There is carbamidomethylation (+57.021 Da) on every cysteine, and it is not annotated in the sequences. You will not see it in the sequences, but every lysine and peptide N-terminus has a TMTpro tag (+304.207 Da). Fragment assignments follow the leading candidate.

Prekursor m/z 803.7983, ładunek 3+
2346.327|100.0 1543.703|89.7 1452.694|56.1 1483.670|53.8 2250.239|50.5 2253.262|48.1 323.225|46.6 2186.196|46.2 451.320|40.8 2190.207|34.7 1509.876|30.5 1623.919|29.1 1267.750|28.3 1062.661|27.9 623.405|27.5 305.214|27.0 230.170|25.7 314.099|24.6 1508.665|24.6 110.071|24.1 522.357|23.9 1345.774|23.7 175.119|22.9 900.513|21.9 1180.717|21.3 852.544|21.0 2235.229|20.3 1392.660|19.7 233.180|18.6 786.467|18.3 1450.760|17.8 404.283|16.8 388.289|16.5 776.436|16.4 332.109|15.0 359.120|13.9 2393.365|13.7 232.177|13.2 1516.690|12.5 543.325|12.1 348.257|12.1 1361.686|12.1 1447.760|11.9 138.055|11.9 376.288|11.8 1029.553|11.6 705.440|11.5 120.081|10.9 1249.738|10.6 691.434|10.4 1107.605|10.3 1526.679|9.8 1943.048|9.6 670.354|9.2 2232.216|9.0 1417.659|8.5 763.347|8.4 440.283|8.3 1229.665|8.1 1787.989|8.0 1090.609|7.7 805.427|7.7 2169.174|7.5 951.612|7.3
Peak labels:
451.320: y1 +K
522.357: y2 +A
623.405: y3 +T
786.467: y4 +Y
900.513: y5 +N
1029.553: y6 +E
1229.665: y8 +SL
852.544: b2 +KD
951.612: b3 +V
1180.717: b5 +TQ
1267.750: b6 +S
1509.876: b8 +LE
1623.919: b9 +N
1249.738: b6-H2O
305.214: cleaved tag
Peptide call: KDVTQSLENYTAK
Estimated confidence: almost certain, 99%
Elemental formula: C88[13C]21H180N20[15N]6O33
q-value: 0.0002
From protein: Trafficking protein particle complex subunit 9 (Trappc9, E9PU02)
Protein positions: 492-504
Taxon: Rattus norvegicus
Observed mass: 2408.373 Da

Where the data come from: The sample analysed here came from Rattus norvegicus. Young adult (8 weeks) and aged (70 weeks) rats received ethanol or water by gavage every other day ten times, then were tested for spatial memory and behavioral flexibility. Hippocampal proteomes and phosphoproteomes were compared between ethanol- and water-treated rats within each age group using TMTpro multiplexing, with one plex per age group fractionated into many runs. Protein cleavage by trypsin. The peptides were measured on Q Exactive HF.